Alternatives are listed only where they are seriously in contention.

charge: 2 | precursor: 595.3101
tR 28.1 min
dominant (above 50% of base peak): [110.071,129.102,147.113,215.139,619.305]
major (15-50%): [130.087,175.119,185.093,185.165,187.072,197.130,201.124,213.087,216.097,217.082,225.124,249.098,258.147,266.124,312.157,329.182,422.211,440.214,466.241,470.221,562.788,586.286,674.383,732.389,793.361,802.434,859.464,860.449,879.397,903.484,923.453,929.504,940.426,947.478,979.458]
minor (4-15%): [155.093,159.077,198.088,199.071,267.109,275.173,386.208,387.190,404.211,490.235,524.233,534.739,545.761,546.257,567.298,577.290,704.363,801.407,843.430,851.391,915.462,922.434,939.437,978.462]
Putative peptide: ELSQISQEQK - firm, 99%
Mods: none
Formula: C49H84N14O20
Bonds covered: 7 of 9
Protein: Cingulin-like 1 (Cgnl1, A0ABK0LKA5)
Location: 900-909
Protein's organism: Rattus norvegicus
Measured neutral mass: 1188.606 Da
Fragment assignments: y1 (147.113), y2 (275.173), y3 (404.211), y5 (619.305), y6 (732.389), y7 (860.449), y8 (947.478), y1-H2O (129.102), y1-NH3 (130.087), y2-NH3 (258.147), y3-H2O (386.208), y3-NH3 (387.190), y7-NH3^2 (422.211), b2-H2O (225.124), b3-H2O (312.157), b4-H2O (440.214), a2 (215.139), LSQ internal (329.182)

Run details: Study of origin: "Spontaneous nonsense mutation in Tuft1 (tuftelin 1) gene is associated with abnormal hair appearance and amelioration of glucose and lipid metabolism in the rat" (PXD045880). Species of origin: Rattus norvegicus. Sample details: strain: BXH6 recombinant inbred; material: liver; genotype: wild type. The digesting enzyme was trypsin. Mass spectrometer Orbitrap Exploris 480, fragmentation HCD.